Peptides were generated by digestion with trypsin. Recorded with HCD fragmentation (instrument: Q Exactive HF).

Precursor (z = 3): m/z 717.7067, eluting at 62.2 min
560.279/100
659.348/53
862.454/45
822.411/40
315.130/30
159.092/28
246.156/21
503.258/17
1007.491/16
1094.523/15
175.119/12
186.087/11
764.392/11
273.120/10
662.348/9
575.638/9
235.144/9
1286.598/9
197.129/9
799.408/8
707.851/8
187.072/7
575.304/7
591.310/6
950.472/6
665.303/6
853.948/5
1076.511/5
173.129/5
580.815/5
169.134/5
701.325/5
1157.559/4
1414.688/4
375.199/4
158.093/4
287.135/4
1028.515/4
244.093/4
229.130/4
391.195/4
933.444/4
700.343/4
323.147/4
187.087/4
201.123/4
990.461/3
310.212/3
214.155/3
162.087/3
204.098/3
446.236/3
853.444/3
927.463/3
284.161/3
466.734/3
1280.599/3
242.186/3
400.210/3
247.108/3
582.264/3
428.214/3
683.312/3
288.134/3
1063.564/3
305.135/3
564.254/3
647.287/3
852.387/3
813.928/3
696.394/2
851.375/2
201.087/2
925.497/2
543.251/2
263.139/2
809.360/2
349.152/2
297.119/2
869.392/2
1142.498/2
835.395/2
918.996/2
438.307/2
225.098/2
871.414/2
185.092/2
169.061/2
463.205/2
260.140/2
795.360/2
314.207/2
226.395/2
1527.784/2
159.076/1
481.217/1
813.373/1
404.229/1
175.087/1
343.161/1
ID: ADQIPVLKEETQHATVSER - 99%
Modifications: none
Precursor mass error: +0.7 ppm
Share of listed intensity explained: 29%
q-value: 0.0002
Precursor neutral mass: 2150.098 Da
Fragment annotation: 862.454: y15²⁺, 315.130: b3, 175.119: y1, 764.392: y13²⁺, 662.348: y6, 1286.598: y11, 799.408: y7, 707.851: y12²⁺, 187.072: b2, 591.310: y5, 853.948: y15-NH3²⁺, 1157.559: y10, 1414.688: y12, 158.093: y1-NH3, 287.135: a3, 1028.515: y9, 391.195: y3, 310.212: internal IPV, 853.444: y15-H2O²⁺, 927.463: y8, 400.210: y7²⁺, 428.214: b4, 813.928: y14²⁺, 696.394: internal PVLKEE, 297.119: b3-H2O, 918.996: y16²⁺, 438.307: internal PVLK, 169.061: b2-H2O, 1527.784: y13, 159.076: a2